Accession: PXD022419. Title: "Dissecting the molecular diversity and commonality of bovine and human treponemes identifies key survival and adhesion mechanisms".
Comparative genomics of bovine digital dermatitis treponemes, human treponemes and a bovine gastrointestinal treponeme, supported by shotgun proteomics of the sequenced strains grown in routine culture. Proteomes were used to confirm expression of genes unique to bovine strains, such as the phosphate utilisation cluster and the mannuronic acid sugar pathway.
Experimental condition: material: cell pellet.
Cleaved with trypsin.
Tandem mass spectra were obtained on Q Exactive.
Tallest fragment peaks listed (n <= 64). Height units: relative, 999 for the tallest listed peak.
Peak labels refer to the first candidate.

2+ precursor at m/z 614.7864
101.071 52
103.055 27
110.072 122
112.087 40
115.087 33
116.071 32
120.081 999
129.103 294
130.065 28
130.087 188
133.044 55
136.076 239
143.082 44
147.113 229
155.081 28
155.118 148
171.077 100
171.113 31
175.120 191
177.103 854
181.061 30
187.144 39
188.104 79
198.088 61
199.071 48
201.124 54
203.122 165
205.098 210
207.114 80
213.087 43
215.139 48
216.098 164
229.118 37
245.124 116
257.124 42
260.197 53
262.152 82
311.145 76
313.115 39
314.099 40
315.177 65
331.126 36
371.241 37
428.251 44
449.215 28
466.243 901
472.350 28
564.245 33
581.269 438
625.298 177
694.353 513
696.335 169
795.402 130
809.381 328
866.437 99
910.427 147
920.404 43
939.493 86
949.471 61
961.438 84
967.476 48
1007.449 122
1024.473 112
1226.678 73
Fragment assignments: 175.120 (y1+ +R), 262.152 (y2+ +S), 466.243 (y4+ +GF), 581.269 (y5+ +D), 694.353 (y6+ +I), 809.381 (y7+ +D), 910.427 (y8+ +T), 1024.473 (y9+ +N), 205.098 (b2+ +GF), 245.124 (y2-NH3+), 449.215 (y4-NH3+), 564.245 (y5-NH3+), 1007.449 (y9-NH3+), 177.103 (a2+), 188.104 (int. NT-CO), 198.088 (int. NT-H2O), 201.124 (int. DI-CO), 216.098 (int. NT), 229.118 (int. DI), 313.115 (int. NTD-H2O), 331.126 (int. NTD), 112.087 (imm(R-NH3)), 120.081 (imm(F))
Possible identities:
- GFNTDIDGFSR, probability 0.99
Elemental formula: C53H77N15O19; Calculated monoisotopic mass: 1227.5520 Da; Bond coverage: 8 of 10; Neutral mass: 1227.558 Da